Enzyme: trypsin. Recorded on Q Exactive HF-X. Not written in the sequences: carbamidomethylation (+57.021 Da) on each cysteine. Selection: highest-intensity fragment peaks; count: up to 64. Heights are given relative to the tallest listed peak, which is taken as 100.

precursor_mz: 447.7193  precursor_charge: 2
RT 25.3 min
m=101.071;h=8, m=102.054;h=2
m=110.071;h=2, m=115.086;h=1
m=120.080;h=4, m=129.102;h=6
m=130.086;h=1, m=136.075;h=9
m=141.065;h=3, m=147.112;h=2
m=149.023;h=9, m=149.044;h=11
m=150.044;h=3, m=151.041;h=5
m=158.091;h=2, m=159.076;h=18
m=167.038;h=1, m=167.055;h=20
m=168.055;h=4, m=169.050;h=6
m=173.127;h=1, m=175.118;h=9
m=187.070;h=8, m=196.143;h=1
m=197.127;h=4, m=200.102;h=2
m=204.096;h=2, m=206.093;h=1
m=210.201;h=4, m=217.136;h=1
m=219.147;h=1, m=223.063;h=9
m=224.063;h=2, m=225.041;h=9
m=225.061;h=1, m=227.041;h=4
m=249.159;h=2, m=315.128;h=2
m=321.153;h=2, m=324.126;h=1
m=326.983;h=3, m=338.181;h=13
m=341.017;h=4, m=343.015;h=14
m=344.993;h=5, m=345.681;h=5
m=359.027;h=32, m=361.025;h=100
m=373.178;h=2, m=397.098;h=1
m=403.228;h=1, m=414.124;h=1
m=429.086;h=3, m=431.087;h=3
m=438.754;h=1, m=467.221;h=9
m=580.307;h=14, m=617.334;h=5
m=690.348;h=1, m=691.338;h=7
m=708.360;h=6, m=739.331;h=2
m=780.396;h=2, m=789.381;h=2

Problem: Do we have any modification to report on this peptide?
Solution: No reportable modification.

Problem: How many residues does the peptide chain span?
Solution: Peptide length = 7 residues.

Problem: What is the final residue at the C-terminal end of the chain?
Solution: R (arginine).

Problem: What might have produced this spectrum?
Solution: DAQIEYR
Certainty: almost certain
Lower-ranked matches: none in contention

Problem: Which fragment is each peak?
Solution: a2+ 159.076, y4+ 580.307, y2+ 338.181, y3+ 467.221, immonium Y 136.075, y1+ 175.118, b2+ 187.070, immonium Q 101.071, y5-NH3+ 691.338, y5+ 708.360, y5-H2O++ 345.681, y1-NH3+ 158.091, y2-NH3+ 321.153, b3+ 315.128, immonium E 102.054, y5-H2O+ 690.348

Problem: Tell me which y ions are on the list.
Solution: y1, y2, y3, y4 and y5.

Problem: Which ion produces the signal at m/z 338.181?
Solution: The identity of the m/z 338.181 peak is y2+: the last 2 residues (YR), charge 1+.

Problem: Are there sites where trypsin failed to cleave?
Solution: No.

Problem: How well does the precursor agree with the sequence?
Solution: Since the calculated m/z is 447.7194, the error works out to -0.3 ppm.